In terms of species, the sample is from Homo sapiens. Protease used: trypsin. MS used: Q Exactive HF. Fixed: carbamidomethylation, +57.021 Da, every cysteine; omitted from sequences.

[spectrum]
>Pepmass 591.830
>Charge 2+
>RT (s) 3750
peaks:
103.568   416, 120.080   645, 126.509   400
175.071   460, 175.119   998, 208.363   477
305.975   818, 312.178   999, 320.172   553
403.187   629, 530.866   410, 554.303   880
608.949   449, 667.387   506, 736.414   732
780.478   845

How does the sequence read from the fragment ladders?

Taking the precursor at m/z 591.830 with its charge of 2+, we get a neutral mass of 1181.645 Da.

We read the y series from the C-terminus, starting from water plus a proton (19.018):
y1 175.119: +156.101 = R
y2 312.178: +137.059 = H
y4 554.303: +242.125 = possibly E + L/I, or K + N (order not shown)
y5 667.387: +113.084 = L/I
y6 780.478: +113.091 = L/I
How far from the last y ion to MH+? 402.17 = residues not identified by this step

b ions: N-terminus first, starting mass one proton (1.007):
b2 175.071: +174.064 = maybe S + S
b4 403.187: +228.116 = possibly D + L/I, or E + V (order not shown)

That gives <gap 174.064><gap 228.116>LL<gap 242.125>HR; these steps do not settle the rest. Read L as L or I.

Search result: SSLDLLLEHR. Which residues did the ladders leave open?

174.064 = SS (calculated 174.064)
228.116 = LD (calculated 228.111)
242.125 = LE (calculated 242.127)
Whole peptide: calculated 1181.640 Da, measured 1181.645.

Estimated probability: 99%
Fragment assignments:
312.178	y2
175.119	y1
554.303	y4
780.478	y6
403.187	b4
667.387	y5
175.071	b2